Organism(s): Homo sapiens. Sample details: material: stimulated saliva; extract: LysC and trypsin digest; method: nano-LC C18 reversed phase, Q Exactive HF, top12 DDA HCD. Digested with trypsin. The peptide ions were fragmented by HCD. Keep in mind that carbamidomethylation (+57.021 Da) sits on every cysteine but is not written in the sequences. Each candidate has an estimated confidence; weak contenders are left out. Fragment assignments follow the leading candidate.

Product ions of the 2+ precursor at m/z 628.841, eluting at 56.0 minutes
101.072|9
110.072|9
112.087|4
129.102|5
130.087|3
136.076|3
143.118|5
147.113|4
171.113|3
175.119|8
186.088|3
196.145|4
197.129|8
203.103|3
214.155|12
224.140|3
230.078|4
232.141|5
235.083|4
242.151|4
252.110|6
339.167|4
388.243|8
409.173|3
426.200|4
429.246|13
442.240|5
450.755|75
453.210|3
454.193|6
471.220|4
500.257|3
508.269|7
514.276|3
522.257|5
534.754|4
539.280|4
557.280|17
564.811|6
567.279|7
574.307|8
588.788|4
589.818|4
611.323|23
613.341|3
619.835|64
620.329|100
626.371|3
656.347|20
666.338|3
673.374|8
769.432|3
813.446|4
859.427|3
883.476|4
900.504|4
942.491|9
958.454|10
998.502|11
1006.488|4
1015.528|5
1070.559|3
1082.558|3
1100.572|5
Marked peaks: [(101.072, "a1"), (112.087, "imm. R-NH3"), (175.119, "y1"), (214.155, "a2"), (224.140, "b2-H2O"), (230.078, "internal-DN"), (232.141, "y2"), (242.151, "b2"), (339.167, "b3-H2O"), (388.243, "y3"), (442.240, "y8-NH3(2+)"), (450.755, "y8(2+)"), (453.210, "b4-H2O"), (454.193, "b4-NH3"), (471.220, "b4"), (500.257, "y4-NH3"), (508.269, "y9(2+)"), (557.280, "y5-NH3"), (564.811, "y10(2+)"), (567.279, "b5-NH3"), (574.307, "y5"), (619.835, "p-H2O(2+)"), (620.329, "p-NH3(2+)"), (656.347, "y6-NH3"), (673.374, "y6"), (769.432, "y7-NH3"), (883.476, "y8-NH3"), (900.504, "y8"), (998.502, "y9-NH3"), (1015.528, "y9"), (1082.558, "b10")]
Proposed peptide: QLDNIVGERGR
Confidence: high
Alternatives: none found
Theoretical neutral mass: 1255.6633 Da
Explained intensity: 71%
Source protein: Keratin, type II cytoskeletal 6B (KRT6B, P04259)
Position in protein: 224-234
Taxon: Homo sapiens
Precursor neutral mass: 1255.667 Da